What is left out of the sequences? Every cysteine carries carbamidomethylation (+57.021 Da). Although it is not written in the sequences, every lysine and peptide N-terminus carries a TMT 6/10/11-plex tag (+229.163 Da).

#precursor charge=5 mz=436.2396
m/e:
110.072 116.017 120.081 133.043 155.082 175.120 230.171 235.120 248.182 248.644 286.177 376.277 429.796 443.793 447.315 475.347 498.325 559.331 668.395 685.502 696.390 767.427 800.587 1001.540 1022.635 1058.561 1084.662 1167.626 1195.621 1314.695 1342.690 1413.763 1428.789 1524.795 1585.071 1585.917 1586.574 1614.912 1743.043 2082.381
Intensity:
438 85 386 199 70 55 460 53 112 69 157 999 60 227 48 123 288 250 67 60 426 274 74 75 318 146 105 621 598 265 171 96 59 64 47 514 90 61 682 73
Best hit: ISEHAPHGHFVTCVK
Est. probability: 99%
Matched intensity: 63%
Protein match: Protocadherin Fat 1 (FAT1, Q14517)
Position in protein: 2399-2413
Stretches of unproven order: I1-E3, P6-H7, V11-C13
Fragment matches:
- y1, 376.277
- y2, 475.347
- b3, 559.331
- b4, 696.390
- b5, 767.427
- b7, 1001.540
- b8, 1058.561
- b9, 1195.621
- b10, 1342.690
- b12-H2O, 1524.795
- a4, 668.395
- a9, 1167.626
- a10, 1314.695
- internal-PH, 235.120
- imm. H, 110.072
- imm. F, 120.081
- imm. C(cam), 133.043
- whole tag, 230.171

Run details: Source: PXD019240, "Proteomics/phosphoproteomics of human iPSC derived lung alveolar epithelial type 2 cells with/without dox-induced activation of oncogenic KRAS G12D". Source organism: Homo sapiens. Experimental condition: strain: iPSC line with NKX2-1 GFP and SFTPC tdTomato reporters; material: iPSC-derived alveolar epithelial type 2 cells; genotype: doxycycline-inducible KRAS G12D in AAVS1; extract: whole proteome; tmt mix: doxycycline vs vehicle. Peptides were generated by digestion with trypsin. The instrument was Q Exactive HF-X. Fragment peaks have been charge-reduced to 1+ wherever their charge could be determined.